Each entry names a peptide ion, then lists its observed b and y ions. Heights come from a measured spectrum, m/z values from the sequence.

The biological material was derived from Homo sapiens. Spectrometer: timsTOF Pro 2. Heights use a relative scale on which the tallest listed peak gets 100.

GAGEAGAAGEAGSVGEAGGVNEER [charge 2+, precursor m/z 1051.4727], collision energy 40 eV
mass=304.162;height=47 <y(2)>
mass=386.167;height=61 <b(5)>
mass=514.226;height=61 <b(7)>
mass=646.315;height=100 <y(5)>
mass=771.327;height=30 <b(10)>
mass=831.396;height=75 <y(8)>
mass=842.364;height=27 <b(11)>
mass=1017.460;height=59 <y(10)>
mass=1085.486;height=58 <b(14)>
mass=1116.528;height=39 <y(11)>
mass=1203.560;height=14 <y(12)>
mass=1260.582;height=80 <y(13)>
mass=1331.619;height=27 <y(14)>

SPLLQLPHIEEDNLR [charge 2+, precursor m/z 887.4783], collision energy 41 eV
mass=298.176;height=59 <b(3)>
mass=411.260;height=52 <b(4)>
mass=517.273;height=28 <y(4)>
mass=539.319;height=60 <b(5)>
mass=646.315;height=38 <y(5)>
mass=652.403;height=100 <b(6)>
mass=749.456;height=41 <b(7)>
mass=775.358;height=32 <y(6)>
mass=886.515;height=71 <b(8)>
mass=888.442;height=32 <y(7)>
mass=999.599;height=8 <b(9)>
mass=1025.501;height=50 <y(8)>
mass=1122.554;height=95 <y(9)>
mass=1235.638;height=45 <y(10)>
mass=1363.696;height=19 <y(11)>

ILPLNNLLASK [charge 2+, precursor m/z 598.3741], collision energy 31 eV
mass=227.175;height=21 <b(2)>
mass=234.145;height=19 <y(2)>
mass=305.182;height=19 <y(3)>
mass=324.228;height=12 <b(3)>
mass=418.266;height=17 <y(4)>
mass=531.350;height=19 <y(5)>
mass=645.393;height=17 <y(6)>
mass=665.398;height=20 <b(6)>
mass=759.436;height=25 <y(7)>
mass=872.520;height=18 <y(8)>
mass=891.566;height=11 <b(8)>
mass=969.573;height=100 <y(9)>
mass=1082.657;height=8 <y(10)>

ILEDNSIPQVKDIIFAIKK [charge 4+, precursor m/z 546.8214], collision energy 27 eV
mass=227.175;height=28 <b(2)>
mass=275.208;height=46 <y(2)>
mass=303.702;height=28 <y(5)^2>
mass=356.218;height=20 <b(3)>
mass=388.292;height=17 <y(3)>
mass=459.329;height=19 <y(4)>
mass=471.245;height=20 <b(4)>
mass=538.347;height=26 <y(9)^2>
mass=585.288;height=27 <b(5)>
mass=587.882;height=29 <y(10)^2>
mass=606.397;height=5 <y(5)>
mass=651.911;height=29 <y(11)^2>
mass=672.320;height=30 <b(6)>
mass=676.856;height=24 <b(12)^2>
mass=700.437;height=100 <y(12)^2>
mass=719.481;height=32 <y(6)>
mass=785.404;height=22 <b(7)>
mass=800.495;height=31 <y(14)^2>
mass=857.517;height=21 <y(15)^2>
mass=898.993;height=26 <b(16)^2>
mass=915.030;height=12 <y(16)^2>
mass=947.592;height=25 <y(8)>
mass=979.552;height=17 <y(17)^2>
mass=1010.515;height=14 <b(9)>
mass=1109.584;height=14 <b(10)>

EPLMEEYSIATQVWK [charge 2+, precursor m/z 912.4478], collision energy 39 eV
mass=333.192;height=100 <y(2)>
mass=340.187;height=27 <b(3)>
mass=432.261;height=27 <y(3)>
mass=471.227;height=81 <b(4)>
mass=560.319;height=53 <y(4)>
mass=600.270;height=50 <b(5)>
mass=661.367;height=30 <y(5)>
mass=732.404;height=47 <y(6)>
mass=845.488;height=33 <y(7)>
mass=892.376;height=49 <b(7)>
mass=932.520;height=37 <y(8)>
mass=979.408;height=32 <b(8)>
mass=1092.492;height=24 <b(9)>
mass=1095.583;height=27 <y(9)>
mass=1224.626;height=37 <y(10)>
mass=1264.577;height=8 <b(11)>
mass=1353.668;height=7 <y(11)>
mass=1484.709;height=30 <y(12)>

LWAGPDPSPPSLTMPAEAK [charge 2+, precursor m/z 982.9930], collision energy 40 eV
mass=428.229;height=52 <b(4)>
mass=515.282;height=100 <y(5)>
mass=525.282;height=44 <b(5)>
mass=640.309;height=56 <b(6)>
mass=646.323;height=61 <y(6)>
mass=737.362;height=51 <b(7)>
mass=747.371;height=45 <y(7)>
mass=824.394;height=24 <b(8)>
mass=860.455;height=60 <y(8)>
mass=921.446;height=44 <b(9)>
mass=1105.531;height=25 <b(11)>
mass=1141.592;height=43 <y(11)>
mass=1218.615;height=39 <b(12)>
mass=1325.677;height=60 <y(13)>
mass=1450.703;height=46 <b(14)>
mass=1537.757;height=10 <y(15)>
mass=1547.756;height=37 <b(15)>

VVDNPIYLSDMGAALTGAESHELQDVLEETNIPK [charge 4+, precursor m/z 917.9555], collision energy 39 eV
mass=244.166;height=71 <y(2)>
mass=428.214;height=67 <b(4)>
mass=471.293;height=57 <y(4)>
mass=472.258;height=53 <y(8)^2>
mass=572.340;height=36 <y(5)>
mass=638.351;height=60 <b(6)>
mass=701.383;height=90 <y(6)>
mass=830.425;height=33 <y(7)>
mass=914.498;height=14 <b(8)>
mass=943.509;height=89 <y(8)>
mass=976.484;height=64 <y(17)^2>
mass=1004.995;height=94 <y(18)^2>
mass=1042.578;height=34 <y(9)>
mass=1055.519;height=100 <y(19)^2>
mass=1112.061;height=77 <y(20)^2>
mass=1116.557;height=77 <b(10)>
mass=1147.579;height=89 <y(21)^2>
mass=1157.605;height=63 <y(10)>
mass=1211.608;height=61 <y(23)^2>
mass=1285.663;height=40 <y(11)>
mass=1304.619;height=74 <b(12)>
mass=1334.642;height=100 <y(25)^2>
mass=1375.656;height=73 <b(13)>
mass=1664.849;height=30 <y(14)>

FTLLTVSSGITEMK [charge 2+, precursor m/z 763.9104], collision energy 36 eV
mass=249.123;height=38 <b(2)>
mass=362.207;height=82 <b(3)>
mass=407.196;height=49 <y(3)>
mass=475.292;height=26 <b(4)>
mass=508.244;height=52 <y(4)>
mass=576.339;height=57 <b(5)>
mass=621.328;height=48 <y(5)>
mass=675.408;height=24 <b(6)>
mass=678.349;height=96 <y(6)>
mass=762.440;height=55 <b(7)>
mass=765.381;height=90 <y(7)>
mass=852.413;height=83 <y(8)>
mass=951.482;height=69 <y(9)>
mass=1052.529;height=100 <y(10)>
mass=1165.613;height=69 <y(11)>
mass=1278.697;height=53 <y(12)>

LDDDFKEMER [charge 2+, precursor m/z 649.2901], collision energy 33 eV
mass=229.118;height=40 <b(2)>
mass=344.145;height=31 <b(3)>
mass=435.202;height=73 <y(3)>
mass=459.172;height=35 <b(4)>
mass=564.245;height=100 <y(4)>
mass=606.241;height=33 <b(5)>
mass=692.340;height=51 <y(5)>
mass=734.336;height=36 <b(6)>
mass=839.408;height=40 <y(6)>
mass=863.378;height=29 <b(7)>
mass=954.435;height=28 <y(7)>
mass=994.419;height=33 <b(8)>
mass=1069.462;height=12 <y(8)>
mass=1184.489;height=62 <y(9)>

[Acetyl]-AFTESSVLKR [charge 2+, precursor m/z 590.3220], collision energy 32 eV
mass=303.214;height=47 <y(2)>
mass=416.298;height=100 <y(3)>
mass=515.366;height=80 <y(4)>
mass=665.278;height=57 <b(6)>
mass=764.346;height=81 <b(7)>
mass=877.430;height=73 <b(8)>
mass=1005.525;height=56 <b(9)>
mass=1066.589;height=36 <y(9)>

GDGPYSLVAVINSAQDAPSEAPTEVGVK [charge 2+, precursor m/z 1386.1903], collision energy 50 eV
mass=303.203;height=87 <y(3)>
mass=402.271;height=48 <y(4)>
mass=690.309;height=32 <b(7)>
mass=729.414;height=72 <y(7)>
mass=789.378;height=14 <b(8)>
mass=800.451;height=13 <y(8)>
mass=860.415;height=58 <b(9)>
mass=929.494;height=75 <y(9)>
mass=959.483;height=57 <b(10)>
mass=1072.567;height=14 <b(11)>
mass=1113.579;height=42 <y(11)>
mass=1184.616;height=53 <y(12)>
mass=1186.610;height=35 <b(12)>
mass=1273.642;height=63 <b(13)>
mass=1427.701;height=100 <y(14)>
mass=1585.770;height=30 <y(16)>

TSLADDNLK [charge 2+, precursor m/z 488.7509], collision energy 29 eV
mass=302.171;height=21 <b(3)>
mass=374.240;height=25 <y(3)>
mass=488.235;height=23 <b(5)>
mass=489.267;height=30 <y(4)>
mass=604.294;height=20 <y(5)>
mass=675.331;height=100 <y(6)>
mass=717.305;height=6 <b(7)>
mass=788.415;height=40 <y(7)>
mass=830.389;height=10 <b(8)>
mass=875.447;height=54 <y(8)>

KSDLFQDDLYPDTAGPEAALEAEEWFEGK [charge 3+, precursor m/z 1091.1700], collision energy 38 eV
mass=204.134;height=100 <y(2)>
mass=333.177;height=83 <y(3)>
mass=480.245;height=91 <y(4)>
mass=591.314;height=64 <b(5)>
mass=666.325;height=64 <y(5)>
mass=719.330;height=91 <b(12)^2>
mass=719.372;height=64 <b(6)>
mass=769.854;height=60 <b(13)^2>
mass=795.367;height=75 <y(6)>
mass=803.375;height=76 <y(14)^2>
mass=831.886;height=94 <y(15)^2>
mass=833.883;height=76 <b(15)^2>
mass=834.399;height=31 <b(7)>
mass=917.928;height=65 <y(17)^2>
mass=924.410;height=81 <y(7)>
mass=946.931;height=70 <b(17)^2>
mass=982.450;height=70 <b(18)^2>
mass=995.447;height=32 <y(8)>
mass=1017.968;height=60 <b(19)^2>
mass=1023.968;height=86 <y(19)^2>
mass=1062.510;height=14 <b(9)>
mass=1074.510;height=79 <b(20)^2>
mass=1105.500;height=77 <y(20)^2>
mass=1124.490;height=99 <y(9)>
mass=1139.031;height=32 <b(21)^2>
mass=1174.550;height=64 <b(22)^2>
mass=1225.573;height=64 <b(10)>
mass=1237.573;height=14 <y(10)>
mass=1303.593;height=46 <b(24)^2>
mass=1308.611;height=12 <y(11)>
mass=1396.632;height=64 <b(25)^2>
mass=1534.688;height=58 <b(27)^2>
mass=1662.765;height=27 <y(15)>